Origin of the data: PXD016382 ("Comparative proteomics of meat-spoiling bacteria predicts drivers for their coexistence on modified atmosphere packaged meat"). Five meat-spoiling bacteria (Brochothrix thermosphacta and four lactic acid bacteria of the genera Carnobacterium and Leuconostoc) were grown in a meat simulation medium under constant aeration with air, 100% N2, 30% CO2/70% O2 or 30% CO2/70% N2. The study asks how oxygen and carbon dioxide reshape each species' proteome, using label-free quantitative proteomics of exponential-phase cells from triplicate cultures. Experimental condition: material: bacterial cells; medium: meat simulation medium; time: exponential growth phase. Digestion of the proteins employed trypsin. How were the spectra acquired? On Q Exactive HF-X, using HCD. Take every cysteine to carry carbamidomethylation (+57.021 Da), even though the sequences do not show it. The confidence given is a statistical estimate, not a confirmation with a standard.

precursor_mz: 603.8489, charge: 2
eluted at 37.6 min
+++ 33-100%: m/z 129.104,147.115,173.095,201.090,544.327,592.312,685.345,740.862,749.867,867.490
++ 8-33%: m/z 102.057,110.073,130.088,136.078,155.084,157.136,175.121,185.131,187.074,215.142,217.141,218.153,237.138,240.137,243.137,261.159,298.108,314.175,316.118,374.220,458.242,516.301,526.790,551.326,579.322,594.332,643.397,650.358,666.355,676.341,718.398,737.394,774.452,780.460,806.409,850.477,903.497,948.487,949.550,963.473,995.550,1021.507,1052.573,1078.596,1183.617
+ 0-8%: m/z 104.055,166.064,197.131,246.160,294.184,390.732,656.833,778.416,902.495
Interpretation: KEVLAN[Deamidated]GAYLK
Conf.: highly likely, 90%
Close rivals: nothing close
Modifications: deamidation on N6 | Formula: C55H91N13O17 | Cleavages seen: 7 of 10 | Taxon: Carnobacterium maltaromaticum | Neutral mass: 1205.683 Da | Stretches of unproven order: G7-L10
Peaks accounted for:
E immonium 102.057
y1-H2O 129.104
y1-NH3 130.088
Y immonium 136.078
y1 147.115
b2-H2O 240.137
y5 551.326
y6 666.355
y7 737.394
y8 850.477
y9 949.550
y10 1078.596